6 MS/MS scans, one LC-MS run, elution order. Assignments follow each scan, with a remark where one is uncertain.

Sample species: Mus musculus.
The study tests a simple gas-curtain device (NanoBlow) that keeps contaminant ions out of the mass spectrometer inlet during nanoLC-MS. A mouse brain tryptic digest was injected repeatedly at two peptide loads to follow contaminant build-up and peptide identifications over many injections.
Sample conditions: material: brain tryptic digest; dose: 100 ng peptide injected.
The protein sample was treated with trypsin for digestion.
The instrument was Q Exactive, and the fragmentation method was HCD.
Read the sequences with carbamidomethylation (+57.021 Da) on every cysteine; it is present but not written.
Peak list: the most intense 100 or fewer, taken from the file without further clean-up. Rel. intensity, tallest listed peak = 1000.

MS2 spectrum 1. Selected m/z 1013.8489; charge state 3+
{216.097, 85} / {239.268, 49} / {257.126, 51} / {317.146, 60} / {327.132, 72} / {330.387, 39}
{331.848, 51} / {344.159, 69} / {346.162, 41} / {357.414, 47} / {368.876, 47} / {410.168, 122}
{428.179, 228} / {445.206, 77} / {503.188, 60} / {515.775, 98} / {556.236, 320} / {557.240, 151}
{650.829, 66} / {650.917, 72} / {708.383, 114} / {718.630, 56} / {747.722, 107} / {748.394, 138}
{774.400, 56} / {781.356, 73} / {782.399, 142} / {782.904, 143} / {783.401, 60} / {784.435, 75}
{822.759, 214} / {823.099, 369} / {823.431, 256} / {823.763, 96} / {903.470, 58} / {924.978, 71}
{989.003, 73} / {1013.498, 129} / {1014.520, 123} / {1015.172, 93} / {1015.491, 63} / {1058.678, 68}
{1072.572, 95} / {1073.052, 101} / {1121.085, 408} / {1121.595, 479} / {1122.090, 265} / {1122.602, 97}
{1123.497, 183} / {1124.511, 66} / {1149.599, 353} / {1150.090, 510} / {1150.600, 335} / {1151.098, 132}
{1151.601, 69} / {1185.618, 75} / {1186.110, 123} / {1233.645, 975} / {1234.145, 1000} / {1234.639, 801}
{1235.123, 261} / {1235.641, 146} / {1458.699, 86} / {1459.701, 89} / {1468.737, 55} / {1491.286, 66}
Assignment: QTSQQ(deam)PAGPPAQQRPPPQGGPPQPGPGPQR, 25%; QTSQQPAGPPAQQRPPPQGGPPQPGPGPQR picked at isotope +1, 10%; something unlisted, 65%
Fragment assignments (top candidate): 216.097: internal-SQ | 257.126: internal-QQ | 317.146: b3+ | 428.179: b4-NH3+ | 445.206: b4+ | 515.775: y10++ | 556.236: b5-H2O+ | 557.240: b5-H2O+ iso1 | 708.383: y7+ | 781.356: b8-H2O+ | 782.399: y16++ | 782.904: y16++ iso1 | 783.401: y16++ iso2 | 1072.572: y21++ | 1121.085: y22++ | 1121.595: y22++ iso1 | 1122.090: y22++ iso2 | 1149.599: y23++ | 1233.645: y25++ | 1234.145: y25++ iso1 | 1234.639: y25++ iso2 | 1458.699: b14-H2O+ | 1459.701: b14-NH3+

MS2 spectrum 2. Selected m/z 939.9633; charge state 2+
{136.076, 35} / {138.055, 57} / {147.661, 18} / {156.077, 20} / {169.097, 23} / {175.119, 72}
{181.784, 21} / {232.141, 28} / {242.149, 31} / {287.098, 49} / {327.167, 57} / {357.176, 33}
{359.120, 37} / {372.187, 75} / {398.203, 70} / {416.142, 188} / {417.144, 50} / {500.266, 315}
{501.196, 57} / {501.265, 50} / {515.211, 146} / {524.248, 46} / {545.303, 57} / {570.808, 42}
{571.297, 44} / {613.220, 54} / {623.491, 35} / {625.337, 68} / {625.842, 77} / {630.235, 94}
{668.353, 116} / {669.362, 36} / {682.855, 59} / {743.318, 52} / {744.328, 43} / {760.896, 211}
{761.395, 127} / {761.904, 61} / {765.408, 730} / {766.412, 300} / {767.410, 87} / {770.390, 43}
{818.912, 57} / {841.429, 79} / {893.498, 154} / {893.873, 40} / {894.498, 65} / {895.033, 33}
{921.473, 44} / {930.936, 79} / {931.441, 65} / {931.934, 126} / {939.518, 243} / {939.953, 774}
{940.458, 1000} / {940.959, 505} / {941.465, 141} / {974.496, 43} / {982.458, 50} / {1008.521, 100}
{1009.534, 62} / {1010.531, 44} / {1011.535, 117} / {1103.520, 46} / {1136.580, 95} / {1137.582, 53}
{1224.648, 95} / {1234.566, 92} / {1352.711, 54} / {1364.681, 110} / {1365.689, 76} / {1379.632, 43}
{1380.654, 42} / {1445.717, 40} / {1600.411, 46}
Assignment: (carb)-SNNGVDIQDKPPAPPMR, 85%; something unlisted, 15%
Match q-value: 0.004; Taxon: Mus musculus
Fragment assignments: 169.097: internal-PA | 175.119: y1+ | 242.149: internal-IQ | 357.176: internal-DIQ | 372.187: internal-QDK | 416.142: b4+ | 417.144: b4+ iso1 | 500.266: y4+ | 501.265: y4+ iso1 | 515.211: b5+ | 571.297: y5+ | 613.220: b6-NH3+ | 625.337: y11++ | 625.842: y11++ iso1 | 630.235: b6+ | 668.353: y6+ | 669.362: y6+ iso1 | 682.855: y12++ | 743.318: b7+ | 744.328: b7+ iso1 | 760.896: y14++ | 761.395: y14++ iso1 | 761.904: y14++ iso2 | 765.408: y7+ | 766.412: y7+ iso1 | 767.410: y7+ iso2 | 893.498: y8+ | 894.498: y8+ iso1 | 930.936: prec-H2O++ | 931.441: prec-H2O++ iso1 | 939.953: prec++ | 940.458: prec++ iso1 | 940.959: prec++ iso2 | 941.465: prec++ iso3 | 1008.521: y9+ | 1136.580: y10+ | 1137.582: y10+ iso1 | 1364.681: y12+ | 1365.689: y12+ iso1 | 1379.632: b13+

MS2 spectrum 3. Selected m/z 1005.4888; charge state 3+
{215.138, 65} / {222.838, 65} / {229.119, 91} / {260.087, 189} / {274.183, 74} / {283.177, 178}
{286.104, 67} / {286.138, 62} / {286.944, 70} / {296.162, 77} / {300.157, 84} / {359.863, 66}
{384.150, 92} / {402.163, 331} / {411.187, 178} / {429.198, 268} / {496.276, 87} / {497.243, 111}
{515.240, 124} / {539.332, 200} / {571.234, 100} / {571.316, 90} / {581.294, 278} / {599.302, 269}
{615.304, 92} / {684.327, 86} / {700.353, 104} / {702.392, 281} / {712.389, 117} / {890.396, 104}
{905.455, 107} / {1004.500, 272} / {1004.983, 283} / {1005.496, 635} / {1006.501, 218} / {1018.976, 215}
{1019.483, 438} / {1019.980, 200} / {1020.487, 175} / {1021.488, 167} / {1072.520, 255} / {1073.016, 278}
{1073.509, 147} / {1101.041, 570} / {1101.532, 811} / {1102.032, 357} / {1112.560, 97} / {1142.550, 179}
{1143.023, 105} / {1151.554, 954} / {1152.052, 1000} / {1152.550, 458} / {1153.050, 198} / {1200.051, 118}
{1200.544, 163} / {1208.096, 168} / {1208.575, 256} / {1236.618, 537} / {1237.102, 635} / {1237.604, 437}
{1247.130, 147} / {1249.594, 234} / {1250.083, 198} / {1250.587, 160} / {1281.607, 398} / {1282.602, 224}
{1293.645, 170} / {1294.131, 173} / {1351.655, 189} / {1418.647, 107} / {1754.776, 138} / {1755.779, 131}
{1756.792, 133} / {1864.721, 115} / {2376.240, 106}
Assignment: EALDLGITGPEGIEISHPEELEAEATHR picked at isotope +1, 40%; something unlisted, 60%
Fragment assignments: 215.138: internal-IT | 229.119: internal-LD | 286.138: internal-DLG | 296.162: b3-H2O+ | 300.157: internal-ALD | 411.187: b4-H2O+ | 429.198: b4+ | 581.294: b6-H2O+ | 599.302: b6+ | 712.389: b7+ | 1072.520: y19++ | 1073.016: y19++ iso1 | 1073.509: y19++ iso2 | 1101.041: b21++ | 1142.550: y21-H2O++ | 1143.023: y21-NH3++ | 1151.554: y21++ | 1152.052: y21++ iso1 | 1152.550: y21++ iso2 | 1153.050: y21++ iso3 | 1208.096: y22++ | 1236.618: y23++ | 1281.607: y11+ | 1282.602: y11+ iso1 | 1351.655: b26++ | 1418.647: y12+

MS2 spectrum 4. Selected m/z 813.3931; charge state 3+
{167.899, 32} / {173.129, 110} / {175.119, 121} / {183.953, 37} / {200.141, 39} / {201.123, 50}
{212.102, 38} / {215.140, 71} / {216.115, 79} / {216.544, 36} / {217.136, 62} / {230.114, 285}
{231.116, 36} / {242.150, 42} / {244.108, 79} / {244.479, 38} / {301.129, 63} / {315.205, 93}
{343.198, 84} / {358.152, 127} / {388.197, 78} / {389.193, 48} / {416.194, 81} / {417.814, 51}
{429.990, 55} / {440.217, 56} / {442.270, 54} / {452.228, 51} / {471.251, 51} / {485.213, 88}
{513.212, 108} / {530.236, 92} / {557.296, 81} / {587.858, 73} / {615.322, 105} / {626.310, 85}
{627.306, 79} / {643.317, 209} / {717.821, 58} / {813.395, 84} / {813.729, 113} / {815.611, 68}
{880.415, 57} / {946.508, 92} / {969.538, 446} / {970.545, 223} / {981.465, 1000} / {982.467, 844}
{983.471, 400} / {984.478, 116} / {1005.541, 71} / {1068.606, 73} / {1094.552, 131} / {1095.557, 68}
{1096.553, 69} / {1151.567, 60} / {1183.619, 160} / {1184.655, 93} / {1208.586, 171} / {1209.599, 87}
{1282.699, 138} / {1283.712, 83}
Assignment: unknown

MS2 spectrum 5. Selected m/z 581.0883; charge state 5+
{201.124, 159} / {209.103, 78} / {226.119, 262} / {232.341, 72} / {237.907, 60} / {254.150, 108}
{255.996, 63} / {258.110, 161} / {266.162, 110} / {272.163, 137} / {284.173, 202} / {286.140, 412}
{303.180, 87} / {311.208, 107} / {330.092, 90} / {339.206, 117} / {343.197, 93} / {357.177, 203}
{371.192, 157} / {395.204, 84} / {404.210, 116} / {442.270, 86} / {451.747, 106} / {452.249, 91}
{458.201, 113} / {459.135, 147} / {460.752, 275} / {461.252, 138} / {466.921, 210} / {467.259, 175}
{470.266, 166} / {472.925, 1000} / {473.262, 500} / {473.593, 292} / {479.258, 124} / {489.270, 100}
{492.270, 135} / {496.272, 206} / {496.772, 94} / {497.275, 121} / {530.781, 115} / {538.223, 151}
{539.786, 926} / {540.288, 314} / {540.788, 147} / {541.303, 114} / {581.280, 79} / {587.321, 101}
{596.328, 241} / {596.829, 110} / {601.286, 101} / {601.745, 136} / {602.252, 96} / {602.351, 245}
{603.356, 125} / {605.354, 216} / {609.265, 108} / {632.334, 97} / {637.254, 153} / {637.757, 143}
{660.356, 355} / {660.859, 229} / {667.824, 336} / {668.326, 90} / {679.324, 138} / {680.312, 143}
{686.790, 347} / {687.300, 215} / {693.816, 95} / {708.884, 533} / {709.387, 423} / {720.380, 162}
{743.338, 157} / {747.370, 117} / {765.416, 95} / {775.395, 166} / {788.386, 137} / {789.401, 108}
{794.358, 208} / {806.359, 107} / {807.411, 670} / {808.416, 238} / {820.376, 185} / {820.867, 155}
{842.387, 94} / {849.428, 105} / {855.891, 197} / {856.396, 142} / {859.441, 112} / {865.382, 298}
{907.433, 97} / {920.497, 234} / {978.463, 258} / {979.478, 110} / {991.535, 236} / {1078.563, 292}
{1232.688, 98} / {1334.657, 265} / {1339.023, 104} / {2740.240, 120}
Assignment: VADALANAAGHLDDLPGALSALSDLHAHK with a calcium ion in place of two protons (+37.947 Da) (unlocalised), 90%
Fragment assignments: 201.124: internal-LS | 209.103: internal-HA | 226.119: internal-PGA | 254.150: internal-ALS-H2O | 258.110: internal-ADA | 266.162: y2-H2O+ | 272.163: internal-ALS | 284.173: y2+ | 286.140: b3+ | 303.180: y5++ | 339.206: internal-LPGA | 343.197: internal-ALSA | 357.177: b4+ | 371.192: internal-ADAL | 395.204: y7-H2O++ | 404.210: y7++ | 442.270: a5+ | 451.747: y8-H2O++ | 452.249: y8-H2O++ iso1 | 460.752: y8++ | 461.252: y8++ iso1 | 470.266: b5+ | 472.925: y14+++ | 473.262: y14+++ iso1 | 473.593: y14+++ iso2 | 492.270: y4+ | 496.272: y9++ | 496.772: y9++ iso1 | 497.275: internal-PGALSA | 530.781: y10-H2O++ | 539.786: y10++ | 540.288: y10++ iso1 | 540.788: y10++ iso2 | 541.303: b6+ | 587.321: y11-H2O++ | 596.328: y11++ | 596.829: y11++ iso1 | 605.354: y5+ | 660.356: y13++ | 660.859: y13++ iso1 | 686.790: b14++ | 708.884: y14++ | 709.387: y14++ iso1 | 720.380: y6+ | 743.338: b15++ | 789.401: y7-H2O+ | 807.411: y7+ | 808.416: y7+ iso1 | 820.376: b17++ | 855.891: b18++ | 856.396: b18++ iso1 | 920.497: y8+ | 991.535: y9+ | 1078.563: y10+

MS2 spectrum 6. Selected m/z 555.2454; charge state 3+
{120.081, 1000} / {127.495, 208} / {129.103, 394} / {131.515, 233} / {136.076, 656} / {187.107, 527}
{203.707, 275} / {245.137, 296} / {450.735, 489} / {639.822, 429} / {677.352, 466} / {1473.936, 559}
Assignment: KRGEDEDDNDDGGLK picked at isotope +1, 35%; KRGEDEDDN(deam)DDGGLK, 25%; something unlisted, 40%
The extra dalton could be deamidation or an isotope peak.
Fragment assignments (top candidate): 129.103: y1-H2O+ | 245.137: y5++